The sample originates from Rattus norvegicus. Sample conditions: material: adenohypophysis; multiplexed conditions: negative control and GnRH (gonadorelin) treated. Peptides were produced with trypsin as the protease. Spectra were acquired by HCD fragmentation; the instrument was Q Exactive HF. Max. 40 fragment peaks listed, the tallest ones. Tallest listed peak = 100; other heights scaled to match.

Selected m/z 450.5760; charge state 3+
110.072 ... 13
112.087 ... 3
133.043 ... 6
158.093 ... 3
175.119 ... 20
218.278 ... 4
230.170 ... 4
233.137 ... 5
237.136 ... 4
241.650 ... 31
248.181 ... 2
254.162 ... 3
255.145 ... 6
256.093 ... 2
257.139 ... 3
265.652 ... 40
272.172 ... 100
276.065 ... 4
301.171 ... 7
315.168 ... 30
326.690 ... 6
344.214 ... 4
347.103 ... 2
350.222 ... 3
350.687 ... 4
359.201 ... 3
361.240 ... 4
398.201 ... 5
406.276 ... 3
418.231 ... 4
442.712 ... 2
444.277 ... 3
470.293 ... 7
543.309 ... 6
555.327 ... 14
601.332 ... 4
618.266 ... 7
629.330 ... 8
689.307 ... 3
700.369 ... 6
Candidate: [TMT6plex]-QQGHDPVSPR, probability 0.99
PTMs: a TMT 6/10/11-plex tag on the N-terminus
Monoisotopic mass: 1348.7051 Da
Error: +0.8 ppm
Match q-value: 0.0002
Source protein: WW domain-containing adaptor with coiled-coil (Wac, A0ABZ3NNR9)
Position in protein: 504-513
Taxon: Rattus norvegicus
Order not shown by the fragments: Q1-G3, H4-D5, P6-V7
Annotated peaks: 272.172 (y2+), 175.119 (y1+), 555.327 (y5+), 110.072 (imm H), 255.145 (y2-NH3+), 543.309 (b3+), 398.201 (b5++), 230.170 (whole tag), 158.093 (y1-NH3+), 254.162 (y2-H2O+), 112.087 (imm R-NH3), 359.201 (y3+)